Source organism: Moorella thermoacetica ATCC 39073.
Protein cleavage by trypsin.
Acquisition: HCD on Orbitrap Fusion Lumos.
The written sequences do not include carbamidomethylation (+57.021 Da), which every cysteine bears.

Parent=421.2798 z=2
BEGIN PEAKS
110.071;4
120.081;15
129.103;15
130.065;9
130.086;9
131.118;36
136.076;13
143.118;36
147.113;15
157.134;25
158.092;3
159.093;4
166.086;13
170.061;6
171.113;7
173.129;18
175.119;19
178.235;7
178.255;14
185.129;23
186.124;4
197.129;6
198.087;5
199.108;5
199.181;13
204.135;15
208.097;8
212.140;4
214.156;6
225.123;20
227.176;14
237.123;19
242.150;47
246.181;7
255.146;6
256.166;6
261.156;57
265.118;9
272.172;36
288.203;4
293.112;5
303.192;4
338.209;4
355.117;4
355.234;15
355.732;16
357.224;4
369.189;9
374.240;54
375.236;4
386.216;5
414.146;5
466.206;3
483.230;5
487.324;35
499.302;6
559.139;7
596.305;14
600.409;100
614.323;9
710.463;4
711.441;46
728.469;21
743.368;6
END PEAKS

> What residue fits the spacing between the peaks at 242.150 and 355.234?
Measured gap 113.084 versus residue mass 113.084: a match to leucine or isoleucine (L/I).

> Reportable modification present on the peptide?
No, none.

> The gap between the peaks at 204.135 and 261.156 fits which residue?
The spacing of 57.021 matches glycine (G), whose residue mass is 57.021.

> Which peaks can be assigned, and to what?
147.113: y1 +K, 204.135: y2 +G, 261.156: y3 +G, 374.240: y4 +L, 487.324: y5 +L, 600.409: y6 +L, 728.469: y7 +Q, 242.150: b2 +LQ, 355.234: b3 +L, 129.103: y1-H2O, 130.086: y1-NH3, 186.124: y2-H2O, 711.441: y7-NH3, 225.123: b2-NH3, 338.209: b3-NH3, 214.156: a2, 143.118: internal LG-CO, 171.113: internal LG, 199.181: internal LL-CO, 227.176: internal LL

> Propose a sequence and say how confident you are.
LQLLLGGK - near certain, 99%

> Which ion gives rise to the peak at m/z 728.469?
The annotation at m/z 728.469 is y7, which stands for the last 7 residues (QLLLGGK), charge 1+.

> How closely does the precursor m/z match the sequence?
Calculated m/z 421.2789 implies an error of +2.1 ppm.